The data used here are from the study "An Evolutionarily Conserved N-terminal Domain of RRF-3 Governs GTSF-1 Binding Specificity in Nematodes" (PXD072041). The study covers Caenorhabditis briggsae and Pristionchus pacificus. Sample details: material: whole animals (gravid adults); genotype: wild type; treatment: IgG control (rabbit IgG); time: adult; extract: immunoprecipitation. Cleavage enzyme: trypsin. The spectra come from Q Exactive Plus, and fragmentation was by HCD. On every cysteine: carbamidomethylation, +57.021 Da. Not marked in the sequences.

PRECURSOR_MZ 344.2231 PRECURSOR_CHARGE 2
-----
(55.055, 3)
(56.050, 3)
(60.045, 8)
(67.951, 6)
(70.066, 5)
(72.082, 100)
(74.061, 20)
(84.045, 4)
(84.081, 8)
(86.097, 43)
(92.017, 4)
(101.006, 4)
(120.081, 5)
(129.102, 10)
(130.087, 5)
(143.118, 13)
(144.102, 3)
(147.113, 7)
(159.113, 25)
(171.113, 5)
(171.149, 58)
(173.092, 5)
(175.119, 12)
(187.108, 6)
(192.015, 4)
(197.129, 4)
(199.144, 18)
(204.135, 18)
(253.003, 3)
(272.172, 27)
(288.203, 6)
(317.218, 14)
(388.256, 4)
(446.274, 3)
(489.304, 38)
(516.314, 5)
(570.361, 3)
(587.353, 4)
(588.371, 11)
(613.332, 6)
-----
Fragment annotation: y1 +K (147.113) | y2 +G (204.135) | y3 +L (317.218) | y4 +A (388.256) | y5 +T (489.304) | y6 +V (588.371) | b2 +VV (199.144) | y1-H2O (129.102) | y1-NH3 (130.087) | y2-NH3 (187.108) | y6-H2O (570.361) | a2 (171.149) | int(LG-CO) (143.118) | int(LG) (171.113) | int(TA) (173.092) | imm(V) (72.082) | imm(T) (74.061) | imm(K-NH3) (84.081) | imm(L/I) (86.097)
Candidate: VVTALGK
Probability correct: 99%
Alternative assignments: nothing close
Modifications: none | Molecular formula: C31H58N8O9 | Precursor mass error: -1.5 ppm | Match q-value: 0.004 | Source protein: LIM domain-containing protein (WBGene00114092, A0A2A6CFX4) | Protein positions: 220-226 | Taxon: Pristionchus pacificus | Residues the ladder does not order: none